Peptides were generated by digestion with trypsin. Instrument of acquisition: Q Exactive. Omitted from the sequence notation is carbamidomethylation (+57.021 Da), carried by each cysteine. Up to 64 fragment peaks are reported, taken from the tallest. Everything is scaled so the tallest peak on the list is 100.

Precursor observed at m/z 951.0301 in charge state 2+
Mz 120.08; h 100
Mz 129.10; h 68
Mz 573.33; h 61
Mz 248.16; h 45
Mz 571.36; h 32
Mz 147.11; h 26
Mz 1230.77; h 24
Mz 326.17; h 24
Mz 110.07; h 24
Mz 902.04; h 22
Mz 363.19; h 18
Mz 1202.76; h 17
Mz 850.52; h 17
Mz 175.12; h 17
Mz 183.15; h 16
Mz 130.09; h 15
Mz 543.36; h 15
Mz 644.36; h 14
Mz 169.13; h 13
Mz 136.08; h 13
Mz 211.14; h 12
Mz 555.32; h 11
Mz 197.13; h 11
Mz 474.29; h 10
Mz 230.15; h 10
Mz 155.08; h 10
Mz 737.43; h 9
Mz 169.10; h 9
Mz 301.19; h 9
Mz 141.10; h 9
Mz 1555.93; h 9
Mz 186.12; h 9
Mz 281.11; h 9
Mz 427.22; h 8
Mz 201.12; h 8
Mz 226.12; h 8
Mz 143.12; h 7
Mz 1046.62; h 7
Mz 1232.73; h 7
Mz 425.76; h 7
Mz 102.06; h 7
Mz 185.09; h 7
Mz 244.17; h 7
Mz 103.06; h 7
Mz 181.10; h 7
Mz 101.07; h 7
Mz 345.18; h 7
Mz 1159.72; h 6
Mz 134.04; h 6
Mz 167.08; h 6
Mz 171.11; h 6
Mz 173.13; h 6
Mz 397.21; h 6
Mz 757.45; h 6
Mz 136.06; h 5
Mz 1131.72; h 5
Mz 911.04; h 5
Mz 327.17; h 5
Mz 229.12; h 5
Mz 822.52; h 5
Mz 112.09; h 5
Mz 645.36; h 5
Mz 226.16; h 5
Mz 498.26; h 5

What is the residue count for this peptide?
Peptide length = 17 residues.

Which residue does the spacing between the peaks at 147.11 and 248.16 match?
Peak-to-peak difference 101.05; matches threonine (T), residue mass 101.05.

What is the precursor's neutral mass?
1900.046 Da, from (m/z − 1.00728) × 2.

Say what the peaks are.
129.10 is y(1)-H2O | 573.33 is y(5) | 248.16 is y(2) | 571.36 is b(5) | 147.11 is y(1) | 1230.77 is b(12)-H3PO4 | 326.17 is int. PLD | 902.04 is parent-H3PO4++ | 363.19 is y(3) | 850.52 is b(8)-H3PO4 | 183.15 is int. LP-CO | 130.09 is y(1)-NH3 | 543.36 is a(5) | 644.36 is y(6) | 169.13 is int. VP-CO | 211.14 is int. LP | 555.32 is y(5)-H2O | 197.13 is int. VP | 474.29 is b(9)-H3PO4++ | 230.15 is y(2)-H2O | 737.43 is b(7)-H3PO4 | 169.10 is int. AP | 141.10 is int. AP-CO | 1555.93 is b(15)-H3PO4 | 427.22 is int. PLDT | 201.12 is int. TV | 1232.73 is y(12)-H3PO4 | 425.76 is b(8)-H3PO4++ | 345.18 is y(3)-H2O | 1159.72 is b(11)-H3PO4 | 173.13 is int. TV-CO | 397.21 is int. APLD | 757.45 is y(7) | 229.12 is int. LD | 112.09 is imm R-NH3

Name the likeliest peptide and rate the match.
* RLTTVPS[Phospho]LPVLAPLDTK [very high, 99%]

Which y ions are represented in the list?
y1, y2, y3, y5, y6 and y7.

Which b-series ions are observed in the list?
b5.